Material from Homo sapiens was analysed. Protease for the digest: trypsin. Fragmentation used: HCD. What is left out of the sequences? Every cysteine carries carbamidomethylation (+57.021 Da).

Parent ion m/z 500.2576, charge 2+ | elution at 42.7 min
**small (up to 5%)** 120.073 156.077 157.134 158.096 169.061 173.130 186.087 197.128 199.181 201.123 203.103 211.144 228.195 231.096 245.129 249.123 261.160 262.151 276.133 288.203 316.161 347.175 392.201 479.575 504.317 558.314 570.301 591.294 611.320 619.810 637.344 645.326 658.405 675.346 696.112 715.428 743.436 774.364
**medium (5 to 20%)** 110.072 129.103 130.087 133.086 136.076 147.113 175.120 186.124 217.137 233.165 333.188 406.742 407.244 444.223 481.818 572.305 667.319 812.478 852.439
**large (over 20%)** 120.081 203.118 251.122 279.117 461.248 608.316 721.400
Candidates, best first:
- FMIFQASR	0.99
Modified residues: none
Elemental formula: C46H70N12O11S
Theoretical neutral mass: 998.5008 Da
Mass error: -0.1 ppm
Intensity explained: 64%
Bonds covered: 7 of 7
Protein: Retrotransposon Gag-like protein 6 (RTL6, Q6ICC9)
Protein positions: 122-129
Protein's organism: Homo sapiens
Order not fixed by the main ion series: none
Annotated peaks: 721.40 y6 | 608.32 y5 | 251.12 a2 | 120.08 Imm-F | 279.12 b2 | 461.25 y4 | 233.17 internal IF-CO | 852.44 y7 | 175.12 y1 | 333.19 y3 | 444.22 y4-NH3 | 261.16 internal IF | 392.20 b3 | 347.18 internal FQA | 276.13 internal FQ | 262.15 y2 | 591.29 y5-NH3 | 316.16 y3-NH3